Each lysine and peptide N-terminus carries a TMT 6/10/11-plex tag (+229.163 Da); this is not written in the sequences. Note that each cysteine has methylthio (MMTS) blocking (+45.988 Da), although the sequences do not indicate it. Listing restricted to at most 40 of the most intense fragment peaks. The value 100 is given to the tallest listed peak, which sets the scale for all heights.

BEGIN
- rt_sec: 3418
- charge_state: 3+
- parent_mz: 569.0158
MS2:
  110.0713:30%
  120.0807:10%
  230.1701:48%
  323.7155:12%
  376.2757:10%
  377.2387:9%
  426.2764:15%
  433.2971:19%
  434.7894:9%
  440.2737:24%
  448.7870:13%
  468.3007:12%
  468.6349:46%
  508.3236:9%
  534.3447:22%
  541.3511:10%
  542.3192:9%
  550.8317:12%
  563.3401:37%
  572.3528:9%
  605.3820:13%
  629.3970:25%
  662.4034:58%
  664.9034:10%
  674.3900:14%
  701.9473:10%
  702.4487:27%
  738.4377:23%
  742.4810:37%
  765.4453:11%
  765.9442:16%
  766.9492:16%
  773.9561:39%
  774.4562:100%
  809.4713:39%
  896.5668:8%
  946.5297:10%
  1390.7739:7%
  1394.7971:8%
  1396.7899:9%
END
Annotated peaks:
y1 +K 376.28
y2 +G 433.30
y3 +T 534.34
y4 +A 605.38
y5 +G 662.40
y6 +F 809.47
y7 +H 946.53
y10 2+ +IRI 664.90
b1 +F 377.24
b3 2+ +IR 323.72
b5 +IH 896.57
b5 2+ 448.79
b7 2+ +FG 550.83
b3-NH3 629.40
b4-NH3 742.48
b5-NH3 2+ 440.27
b7-NH3 2+ 542.32
parent-NH3 3+ 563.34
Imm-H 110.07
Imm-F 120.08
intact tag 230.17
Candidates:
1) FIRIHFGATGK: very high
Modifications: only the fixed ones | Chemical formula: C75[13C]8H131N19[15N]2O17 | Calculated mass: 1704.0241 Da | Error: +0.9 ppm | Backbone bonds with an ion: 9 of 10 | Precursor neutral mass: 1704.026 Da

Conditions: The sample was obtained from Mus musculus. Sample details: strain: C57BL/6J; material: quadriceps muscle; extract: TiO2 phosphopeptide enrichment (acetyl-lysine flow-through); sex: male; mixed groups: young, aged, aged + Corylin, pooled reference. Peptides were produced with trypsin as the protease. Tandem mass spectra were obtained on Orbitrap Fusion Lumos.